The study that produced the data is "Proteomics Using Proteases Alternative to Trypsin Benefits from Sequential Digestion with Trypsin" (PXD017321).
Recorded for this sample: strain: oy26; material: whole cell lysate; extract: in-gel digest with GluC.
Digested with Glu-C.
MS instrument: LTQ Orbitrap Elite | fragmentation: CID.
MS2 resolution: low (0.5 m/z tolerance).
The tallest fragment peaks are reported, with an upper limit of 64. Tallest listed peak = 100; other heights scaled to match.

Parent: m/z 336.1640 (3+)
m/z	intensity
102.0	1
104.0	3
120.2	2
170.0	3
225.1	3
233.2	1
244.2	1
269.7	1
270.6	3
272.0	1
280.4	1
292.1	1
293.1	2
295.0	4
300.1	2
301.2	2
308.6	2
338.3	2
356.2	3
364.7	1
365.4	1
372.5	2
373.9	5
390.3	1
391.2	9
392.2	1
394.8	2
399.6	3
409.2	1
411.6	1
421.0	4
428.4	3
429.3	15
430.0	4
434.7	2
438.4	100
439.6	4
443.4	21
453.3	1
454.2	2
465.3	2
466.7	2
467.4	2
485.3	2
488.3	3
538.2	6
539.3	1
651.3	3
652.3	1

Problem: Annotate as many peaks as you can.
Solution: y3 +SRE 391.2, y4 +F 538.2, y5 +L 651.3, y6^2+ +H 394.8, y7^2+ +S 438.4, b3 +MSH 356.2, b5^2+ +LF 308.6, y7-H2O^2+ 429.3, y3 isotope 392.2, y4 isotope 539.3, y5 isotope 652.3

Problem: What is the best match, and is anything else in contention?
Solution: MSHLFSRE
Confidence in the match: 99%
Alternative assignments: none in contention

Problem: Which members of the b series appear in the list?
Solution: b3 and b5.

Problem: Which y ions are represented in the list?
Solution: y3, y4, y5, y6 and y7.

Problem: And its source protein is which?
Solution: Adenylosuccinate lyase (ade8, O60105), residues 20 to 27.